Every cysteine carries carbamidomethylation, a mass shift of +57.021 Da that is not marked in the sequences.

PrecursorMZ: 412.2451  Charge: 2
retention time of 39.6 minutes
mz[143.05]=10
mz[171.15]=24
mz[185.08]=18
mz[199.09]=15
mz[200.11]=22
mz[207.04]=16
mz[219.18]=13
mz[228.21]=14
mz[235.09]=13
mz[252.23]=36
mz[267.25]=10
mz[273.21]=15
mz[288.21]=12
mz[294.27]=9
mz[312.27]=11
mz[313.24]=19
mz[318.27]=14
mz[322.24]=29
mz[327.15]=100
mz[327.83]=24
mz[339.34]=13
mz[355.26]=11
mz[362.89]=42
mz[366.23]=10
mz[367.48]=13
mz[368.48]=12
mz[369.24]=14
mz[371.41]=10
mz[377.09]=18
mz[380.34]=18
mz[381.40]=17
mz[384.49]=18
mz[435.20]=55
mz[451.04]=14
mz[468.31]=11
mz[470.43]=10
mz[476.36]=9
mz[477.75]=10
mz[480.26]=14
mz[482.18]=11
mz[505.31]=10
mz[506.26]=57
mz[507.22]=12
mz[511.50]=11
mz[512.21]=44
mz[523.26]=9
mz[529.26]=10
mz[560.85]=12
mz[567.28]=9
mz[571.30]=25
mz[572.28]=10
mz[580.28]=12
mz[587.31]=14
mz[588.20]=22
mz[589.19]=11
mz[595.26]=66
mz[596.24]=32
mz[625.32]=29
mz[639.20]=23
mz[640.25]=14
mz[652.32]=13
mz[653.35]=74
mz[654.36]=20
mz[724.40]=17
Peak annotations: 185.08 (y1 +R[Label:13C(6)15N(4)]), 322.24 (y2 +H), 435.20 (y3 +L), 506.26 (y4 +A), 653.35 (y5 +F), 327.15 (y5^2), 724.40 (y6 +A), 362.89 (y6^2), 171.15 (b2 +VA), 143.05 (a2), 507.22 (y4 isotope), 654.36 (y5 isotope)
Hits:
#1 VAFALHR[Label:13C(6)15N(4)] (confidence 99%)
Modified residues: a heavy SILAC label on R7
Precursor error: +2.0 ppm
Explained intensity: 35%
Backbone bonds with an ion: 6 of 6
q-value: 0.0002
Protein match: WASH complex subunit 5 (WASHC5, Q12768)
Taxon: Homo sapiens
Observed mass: 822.476 Da
Stretches of unproven order: none

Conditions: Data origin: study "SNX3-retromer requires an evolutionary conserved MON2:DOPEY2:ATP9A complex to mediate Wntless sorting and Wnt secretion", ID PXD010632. Material from Homo sapiens was analysed. Sample details: strain: RPE-1; material: cell lysate; extract: GFP nanotrap immunoprecipitation; silac channels: GFP (light), GFP-SNX3 (medium), GFP-SNX12 (heavy). The protease here was trypsin. These are CID spectra acquired on LTQ Orbitrap Velos. Fragment m/z values are accurate only to about 0.5.